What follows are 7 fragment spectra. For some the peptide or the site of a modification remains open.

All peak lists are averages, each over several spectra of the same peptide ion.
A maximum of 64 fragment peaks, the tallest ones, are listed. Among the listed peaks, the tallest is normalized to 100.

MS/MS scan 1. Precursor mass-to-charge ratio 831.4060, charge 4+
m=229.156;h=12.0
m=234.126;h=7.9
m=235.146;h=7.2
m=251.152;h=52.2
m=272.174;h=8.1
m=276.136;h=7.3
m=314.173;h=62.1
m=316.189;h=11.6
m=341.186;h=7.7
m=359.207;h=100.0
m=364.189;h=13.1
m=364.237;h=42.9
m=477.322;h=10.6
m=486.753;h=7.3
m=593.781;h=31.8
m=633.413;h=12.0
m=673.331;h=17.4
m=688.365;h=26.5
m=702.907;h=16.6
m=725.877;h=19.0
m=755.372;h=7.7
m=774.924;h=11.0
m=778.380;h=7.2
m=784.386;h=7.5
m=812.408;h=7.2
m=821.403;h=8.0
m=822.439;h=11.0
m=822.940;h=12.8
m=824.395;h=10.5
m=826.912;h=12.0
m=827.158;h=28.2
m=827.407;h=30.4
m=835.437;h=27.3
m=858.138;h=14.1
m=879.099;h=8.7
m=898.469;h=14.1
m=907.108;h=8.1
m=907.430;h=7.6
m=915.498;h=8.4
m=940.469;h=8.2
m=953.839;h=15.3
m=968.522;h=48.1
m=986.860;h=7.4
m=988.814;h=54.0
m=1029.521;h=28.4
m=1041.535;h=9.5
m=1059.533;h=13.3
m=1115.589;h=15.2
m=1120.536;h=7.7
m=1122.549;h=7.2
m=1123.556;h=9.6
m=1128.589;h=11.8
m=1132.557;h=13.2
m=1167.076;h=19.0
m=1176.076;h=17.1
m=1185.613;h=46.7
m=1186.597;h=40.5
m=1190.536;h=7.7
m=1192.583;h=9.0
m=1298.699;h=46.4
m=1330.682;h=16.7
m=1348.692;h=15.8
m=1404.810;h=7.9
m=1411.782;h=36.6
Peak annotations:
- 359.207: y3
- 988.814: b24 3+
- 827.407: precursor-NH3 4+ M+1
- 827.158: precursor-NH3 4+
- 835.437: y7
- 688.365: y6
- 1167.076: b19-H2O 2+
- 1176.076: b19 2+
- 1059.533: y9
- 1132.557: b18 2+
- 826.912: precursor-H2O 4+
- 1123.556: y19 2+
- 879.099: b21 3+
- 940.469: b7
- 755.372: b18 3+
- 784.386: b19 3+
- 486.753: y8 2+
- 812.408: b6
Matches: {"RFEEHLQHEAEERLQTMVSHFTIDPSR": "highly likely"}
Formula: C143H220N44O46S; Intensity explained: 32%

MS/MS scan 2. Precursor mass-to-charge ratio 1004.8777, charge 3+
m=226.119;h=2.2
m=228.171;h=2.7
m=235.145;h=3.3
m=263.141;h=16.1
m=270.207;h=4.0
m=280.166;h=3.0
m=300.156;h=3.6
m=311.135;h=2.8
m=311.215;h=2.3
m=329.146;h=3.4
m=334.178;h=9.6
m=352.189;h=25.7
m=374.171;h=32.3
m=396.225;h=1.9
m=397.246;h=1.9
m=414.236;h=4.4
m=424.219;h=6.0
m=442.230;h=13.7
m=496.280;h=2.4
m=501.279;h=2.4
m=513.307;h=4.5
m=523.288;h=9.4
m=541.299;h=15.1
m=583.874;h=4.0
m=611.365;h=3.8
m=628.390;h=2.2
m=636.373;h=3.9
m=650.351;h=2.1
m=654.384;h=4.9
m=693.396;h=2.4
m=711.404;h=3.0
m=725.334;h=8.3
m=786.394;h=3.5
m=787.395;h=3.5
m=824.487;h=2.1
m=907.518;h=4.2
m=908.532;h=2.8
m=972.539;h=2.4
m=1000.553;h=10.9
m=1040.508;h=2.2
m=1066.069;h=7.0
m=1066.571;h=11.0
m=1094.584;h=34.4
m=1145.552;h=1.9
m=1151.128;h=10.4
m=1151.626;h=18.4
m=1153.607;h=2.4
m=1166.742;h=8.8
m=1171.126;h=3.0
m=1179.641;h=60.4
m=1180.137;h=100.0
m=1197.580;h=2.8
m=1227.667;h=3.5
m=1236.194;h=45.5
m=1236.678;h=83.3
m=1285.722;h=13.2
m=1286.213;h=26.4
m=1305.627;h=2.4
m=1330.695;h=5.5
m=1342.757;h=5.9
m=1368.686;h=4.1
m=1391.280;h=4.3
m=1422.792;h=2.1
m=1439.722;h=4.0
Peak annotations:
- 1180.137: y22 2+
- 1236.678: y23 2+
- 1286.213: y24 2+
- 1151.626: y21 2+
- 541.299: b6
- 442.230: b5
- 1066.571: y19 2+
- 523.288: b6-H2O
- 1166.742: y10
- 424.219: b5-H2O
- 1342.757: y25 2+
- 654.384: b7
- 513.307: a6
- 414.236: a5
- 1391.280: y26 2+
- 583.874: y10 2+
- 636.373: b7-H2O
- 611.365: y5-NH3
- 1227.667: y23-H2O 2+
- 329.146: b4
- 711.404: b8
- 1171.126: y22-H2O 2+
- 311.135: b4-H2O
- 972.539: y17 2+
- 693.396: b8-H2O
- 628.390: y5
- 1422.792: y13-NH3
- 824.487: b9
- 397.246: int. SPLV
Matches: {"SGSPLVIGLGMGEN(+0.98)FIASDQLALLPVTRR": "highly likely"}
Formula: C133H222N36O41S; Intensity explained: 51%

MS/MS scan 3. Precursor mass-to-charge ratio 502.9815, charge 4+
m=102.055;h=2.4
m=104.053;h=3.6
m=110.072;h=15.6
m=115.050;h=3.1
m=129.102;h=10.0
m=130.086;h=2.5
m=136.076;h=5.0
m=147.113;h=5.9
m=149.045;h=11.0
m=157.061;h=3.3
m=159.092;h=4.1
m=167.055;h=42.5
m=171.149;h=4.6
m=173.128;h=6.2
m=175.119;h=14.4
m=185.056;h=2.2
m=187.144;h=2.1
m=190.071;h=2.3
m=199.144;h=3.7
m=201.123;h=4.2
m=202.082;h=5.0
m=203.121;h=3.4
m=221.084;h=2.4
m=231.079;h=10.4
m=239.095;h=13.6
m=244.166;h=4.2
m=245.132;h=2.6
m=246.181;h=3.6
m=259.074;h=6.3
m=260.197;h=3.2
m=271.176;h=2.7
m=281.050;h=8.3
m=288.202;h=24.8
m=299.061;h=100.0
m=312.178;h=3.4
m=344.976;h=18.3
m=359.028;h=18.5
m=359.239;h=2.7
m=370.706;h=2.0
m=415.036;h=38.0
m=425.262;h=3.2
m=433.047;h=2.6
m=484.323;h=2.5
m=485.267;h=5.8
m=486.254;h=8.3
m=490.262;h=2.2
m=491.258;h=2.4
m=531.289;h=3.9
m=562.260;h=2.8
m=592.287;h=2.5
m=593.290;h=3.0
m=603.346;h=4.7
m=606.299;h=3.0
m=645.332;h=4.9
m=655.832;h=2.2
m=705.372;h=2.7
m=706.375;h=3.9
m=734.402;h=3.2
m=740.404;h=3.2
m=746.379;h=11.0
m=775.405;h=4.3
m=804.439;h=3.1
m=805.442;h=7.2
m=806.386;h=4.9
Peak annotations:
- 288.202: y2
- 110.072: imm. H
- 175.119: y1
- 136.076: imm. Y
- 202.082: b2
- 603.346: y5
- 104.053: imm. M
- 740.404: y6
- 606.299: y10 2+
- 271.176: y2-NH3
- 490.262: y4
- 185.056: b2-NH3
- 655.832: y11 2+
- 370.706: y6 2+
Matches: {"SNMN(+0.98)NHVGYNHHLSDIR": "about even", "SNMNN(+0.98)HVGYNHHLSDIR": "about even"}

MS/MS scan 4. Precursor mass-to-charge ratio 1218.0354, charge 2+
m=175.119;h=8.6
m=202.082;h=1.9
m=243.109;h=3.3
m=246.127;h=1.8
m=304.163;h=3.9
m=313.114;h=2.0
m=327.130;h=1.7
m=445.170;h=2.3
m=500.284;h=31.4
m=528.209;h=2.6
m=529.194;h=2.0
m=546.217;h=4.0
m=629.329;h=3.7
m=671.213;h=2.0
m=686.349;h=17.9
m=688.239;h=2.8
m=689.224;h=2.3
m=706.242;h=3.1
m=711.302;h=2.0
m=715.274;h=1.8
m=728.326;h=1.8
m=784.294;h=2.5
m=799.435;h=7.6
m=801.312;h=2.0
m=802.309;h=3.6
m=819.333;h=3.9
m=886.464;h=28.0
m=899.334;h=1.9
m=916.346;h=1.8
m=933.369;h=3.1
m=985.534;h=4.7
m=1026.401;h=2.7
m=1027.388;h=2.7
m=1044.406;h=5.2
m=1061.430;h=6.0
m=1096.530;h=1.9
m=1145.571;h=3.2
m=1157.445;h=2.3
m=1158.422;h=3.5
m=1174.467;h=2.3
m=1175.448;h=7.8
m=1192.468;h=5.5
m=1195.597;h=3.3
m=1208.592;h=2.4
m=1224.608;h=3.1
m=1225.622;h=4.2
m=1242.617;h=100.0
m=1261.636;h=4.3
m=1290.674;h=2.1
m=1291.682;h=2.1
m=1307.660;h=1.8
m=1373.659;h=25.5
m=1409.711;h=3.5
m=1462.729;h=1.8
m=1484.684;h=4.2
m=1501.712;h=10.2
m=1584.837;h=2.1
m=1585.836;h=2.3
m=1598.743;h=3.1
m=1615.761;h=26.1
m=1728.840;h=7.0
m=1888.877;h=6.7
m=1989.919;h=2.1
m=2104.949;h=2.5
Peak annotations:
- 1242.617: y11
- 500.284: y4
- 886.464: y8
- 1373.659: y12
- 686.349: y6
- 1501.712: y13
- 175.119: y1
- 1175.448: b10-H2O
- 799.435: y7
- 1044.406: b9-H2O
- 985.534: y9
- 1484.684: y13-NH3
- 1225.622: y11-H2O M+1
- 546.217: b5
- 819.333: b7
- 304.163: y2
- 629.329: y5
- 802.309: b7-NH3
- 243.109: int. QN
- 1145.571: y10
- 1224.608: y11-H2O
- 1598.743: y14-H2O
- 706.242: b6
- 688.239: b6-H2O
- 528.209: b5-H2O
- 2104.949: y18
- 689.224: b6-NH3
- 445.170: b4
- 529.194: b5-NH3
- 313.114: b3-H2O
- 916.346: b8-H2O
Matches: {"SN(+0.98)QNTC(+57.02)IN(+0.98)QMPC(+57.02)VSLGEPVER": "about even", "SNQN(+0.98)TC(+57.02)IN(+0.98)QMPC(+57.02)VSLGEPVER": "about even"}

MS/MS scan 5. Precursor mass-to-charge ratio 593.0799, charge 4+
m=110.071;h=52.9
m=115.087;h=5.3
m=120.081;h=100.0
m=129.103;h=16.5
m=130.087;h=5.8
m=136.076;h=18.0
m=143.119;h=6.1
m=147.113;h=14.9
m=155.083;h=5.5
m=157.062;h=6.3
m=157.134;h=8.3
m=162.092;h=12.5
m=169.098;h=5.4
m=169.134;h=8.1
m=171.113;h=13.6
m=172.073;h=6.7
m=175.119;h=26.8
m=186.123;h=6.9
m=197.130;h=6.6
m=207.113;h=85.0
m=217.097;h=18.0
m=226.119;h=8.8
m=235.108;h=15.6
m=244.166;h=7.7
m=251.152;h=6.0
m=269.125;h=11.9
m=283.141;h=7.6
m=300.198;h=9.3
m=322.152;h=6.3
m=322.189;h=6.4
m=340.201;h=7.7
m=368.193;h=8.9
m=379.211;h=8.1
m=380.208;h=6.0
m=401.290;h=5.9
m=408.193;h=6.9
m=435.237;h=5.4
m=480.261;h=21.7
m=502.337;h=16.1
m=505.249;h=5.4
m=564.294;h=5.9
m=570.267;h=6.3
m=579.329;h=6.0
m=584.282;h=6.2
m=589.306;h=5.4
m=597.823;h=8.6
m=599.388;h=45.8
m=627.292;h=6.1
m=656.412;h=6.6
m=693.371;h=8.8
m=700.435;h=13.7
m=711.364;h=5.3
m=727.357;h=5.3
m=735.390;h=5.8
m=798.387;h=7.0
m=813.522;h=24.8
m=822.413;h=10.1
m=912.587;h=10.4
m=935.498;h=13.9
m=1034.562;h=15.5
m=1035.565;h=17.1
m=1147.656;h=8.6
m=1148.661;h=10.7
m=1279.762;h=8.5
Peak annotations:
- 120.081: imm. F
- 207.113: a2
- 110.071: imm. H
- 599.388: y5
- 175.119: y1
- 813.522: y7
- 136.076: imm. Y
- 217.097: b2-H2O
- 502.337: y4
- 235.108: b2
- 700.435: y6
- 912.587: y8
- 300.198: y5 2+
- 798.387: b8
- 172.073: int. GN
- 401.290: y3
- 155.083: int. PG
Matches: {"SFGNVHGVYKPGN(+0.98)VVLTPTILR": "highly likely", "SFGN(+0.98)VHGVYKPGNVVLTPTILR": "less likely"}
Formula: C109H173N29O30; Intensity explained: 53%

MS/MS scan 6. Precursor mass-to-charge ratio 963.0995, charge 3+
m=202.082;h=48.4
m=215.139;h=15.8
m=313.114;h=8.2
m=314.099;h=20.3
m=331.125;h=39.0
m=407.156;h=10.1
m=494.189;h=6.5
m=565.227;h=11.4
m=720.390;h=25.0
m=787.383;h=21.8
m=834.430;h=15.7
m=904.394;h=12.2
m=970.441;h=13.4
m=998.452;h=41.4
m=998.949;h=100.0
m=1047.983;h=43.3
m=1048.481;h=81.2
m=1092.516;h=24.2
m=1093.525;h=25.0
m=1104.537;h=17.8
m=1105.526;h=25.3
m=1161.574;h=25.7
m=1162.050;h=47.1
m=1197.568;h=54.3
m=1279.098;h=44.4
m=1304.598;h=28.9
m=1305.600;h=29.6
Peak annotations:
- 1048.481: y18 2+ M+1
- 1197.568: y21 2+
- 202.082: b2
- 1162.050: y20 2+
- 1279.098: y22 2+
- 1047.983: y18 2+
- 998.452: y17 2+
- 331.125: b3
- 1305.600: y11 M+1
- 1304.598: y11
- 1093.525: y9 M+1
- 720.390: y6
- 1092.516: y9
- 314.099: b3-NH3
- 1104.537: y19 2+
- 834.430: y7
- 565.227: b5
- 407.156: int. NEY
- 313.114: b3-H2O
- 494.189: b4
Matches: {"SNEYAN(+0.98)LVGGERYEPDEENPMLGFR": "highly likely"}
Formula: C124H183N33O45S; Intensity explained: 74%

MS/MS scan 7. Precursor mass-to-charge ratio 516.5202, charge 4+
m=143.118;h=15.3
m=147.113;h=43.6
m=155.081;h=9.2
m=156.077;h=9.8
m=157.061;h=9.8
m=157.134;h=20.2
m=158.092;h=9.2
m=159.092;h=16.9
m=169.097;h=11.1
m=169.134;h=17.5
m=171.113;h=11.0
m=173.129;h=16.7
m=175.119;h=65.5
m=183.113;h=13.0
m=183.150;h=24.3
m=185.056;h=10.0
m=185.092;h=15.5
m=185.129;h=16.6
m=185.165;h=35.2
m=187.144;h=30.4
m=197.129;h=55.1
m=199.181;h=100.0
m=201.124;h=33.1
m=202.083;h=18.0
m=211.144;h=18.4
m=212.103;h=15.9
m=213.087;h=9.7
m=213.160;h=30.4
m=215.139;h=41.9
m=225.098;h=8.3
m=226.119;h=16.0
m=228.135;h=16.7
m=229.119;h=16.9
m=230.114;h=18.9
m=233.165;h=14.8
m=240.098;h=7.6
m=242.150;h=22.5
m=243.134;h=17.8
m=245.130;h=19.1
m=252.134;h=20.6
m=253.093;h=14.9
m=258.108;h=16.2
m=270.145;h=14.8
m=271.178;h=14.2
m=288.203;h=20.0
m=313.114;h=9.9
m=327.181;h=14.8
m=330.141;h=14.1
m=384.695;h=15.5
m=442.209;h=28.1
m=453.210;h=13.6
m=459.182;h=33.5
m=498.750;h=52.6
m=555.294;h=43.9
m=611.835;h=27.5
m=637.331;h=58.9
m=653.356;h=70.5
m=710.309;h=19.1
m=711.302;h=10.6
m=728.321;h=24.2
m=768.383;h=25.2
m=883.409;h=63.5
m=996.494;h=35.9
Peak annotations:
- 653.356: y5
- 175.119: y1
- 883.409: y7
- 197.129: int. TI-H2O
- 498.750: y8 2+
- 555.294: y9 2+
- 215.139: int. TI
- 996.494: y8
- 459.182: b4
- 201.124: int. ID-CO
- 187.144: int. TI-CO
- 442.209: y7 2+
- 611.835: y10 2+
- 768.383: y6
- 728.321: b7
- 252.134: int. PAT-H2O
- 288.203: y2
- 710.309: b7-H2O
- 245.130: int. ML
- 230.114: int. QE-CO
- 202.083: b2
- 229.119: int. ID
- 258.108: int. QE
- 384.695: y6 2+
- 253.093: int. DH
- 270.145: int. PAT
- 327.181: y5 2+
- 271.178: y2-NH3
- 330.141: b3
- 169.097: int. PA
- 711.302: b7-H2O M+1
- 185.056: b2-NH3
- 313.114: b3-NH3
- 158.092: y1-NH3
- 225.098: int. DH-CO
- 240.098: int. QE-H2O
Matches: {"SNQEPATILLIDDHPMLR": "almost certain"}
Formula: C89H147N25O29S; Intensity explained: 61%

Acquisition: The sample was taken from Escherichia coli. Peptide fragmentation: HCD.